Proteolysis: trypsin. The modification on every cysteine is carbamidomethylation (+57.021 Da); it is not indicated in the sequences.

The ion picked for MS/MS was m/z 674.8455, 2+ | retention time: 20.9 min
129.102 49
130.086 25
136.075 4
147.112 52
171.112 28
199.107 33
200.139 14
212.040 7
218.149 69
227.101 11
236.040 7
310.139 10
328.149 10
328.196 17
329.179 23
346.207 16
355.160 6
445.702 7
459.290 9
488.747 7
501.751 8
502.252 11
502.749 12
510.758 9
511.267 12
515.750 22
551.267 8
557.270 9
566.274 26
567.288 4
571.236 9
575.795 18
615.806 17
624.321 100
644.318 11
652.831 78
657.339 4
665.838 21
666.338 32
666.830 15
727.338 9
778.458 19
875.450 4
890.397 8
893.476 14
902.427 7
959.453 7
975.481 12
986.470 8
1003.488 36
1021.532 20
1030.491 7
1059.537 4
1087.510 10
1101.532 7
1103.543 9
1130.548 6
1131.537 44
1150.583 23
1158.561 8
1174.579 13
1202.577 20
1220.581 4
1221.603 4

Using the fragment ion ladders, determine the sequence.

The precursor at m/z 674.8455, charge 2+, has a neutral mass of 1347.676 Da.

Here is the y series, read from the C-terminus and starting from water plus a proton (19.018):
y1 147.112: +128.094 = K
y2 218.149: +71.037 = A
y3 346.207: +128.058 = Q
y4 459.290: +113.083 = L/I
y6 778.458: +319.168 = a gap that fits R + Y (order open)
y7 893.476: +115.018 = D
y8 1021.532: +128.056 = Q
y9 1150.583: +129.051 = E
Delta mass, final y ion to intact peptide (MH+): 198.10 = a gap that fits P + T (order open)

b series (read from the N-terminus; start 1.007, a proton):
b2 199.107: +198.100 = a gap that fits P + T (order open)
b3 328.149: +129.042 = E
b5 571.236: +243.087 = a gap that fits D + Q, or E + N, or G + W (order open)
b6 727.338: +156.102 = R
b7 890.397: +163.059 = Y
b8 1003.488: +113.091 = L/I
b9 1131.537: +128.049 = Q
b10 1202.577: +71.040 = A
Remaining mass between the last b ion and MH+ - H2O: 128.10 = K

Putting the steps together: <198.100>EQDRYLQAK. This is not a full sequence. L = Leu or Ile.

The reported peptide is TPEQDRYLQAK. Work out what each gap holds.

- TP: calculated 198.100, observed 198.100
Calculated mass 1347.678 Da; observed 1347.676 Da.

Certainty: 0.99
Explained peaks: y1-H2O at 129.102 | y1-NH3 at 130.086 | Imm-Y at 136.075 | y1 at 147.112 | a2 at 171.112 | b2 at 199.107 | y2-H2O at 200.139 | y2 at 218.149 | internal PE at 227.101 | b3-H2O at 310.139 | b3 at 328.149 | y3-H2O at 328.196 | y3-NH3 at 329.179 | y3 at 346.207 | internal PEQ at 355.160 | b7++ at 445.702 | y4 at 459.290 | b9-H2O++ at 557.270 | b9++ at 566.274 | b5 at 571.236 | y9++ at 575.795 | y10-NH3++ at 615.806 | y10++ at 624.321 | precursor-H2O++ at 665.838 | precursor-NH3++ at 666.338 | b6 at 727.338 | y6 at 778.458 | b7 at 890.397 | y7 at 893.476 | a8 at 975.481 | b8 at 1003.488 | y8 at 1021.532 | a9 at 1103.543 | b9 at 1131.537 | y9 at 1150.583 | a10 at 1174.579 | b10 at 1202.577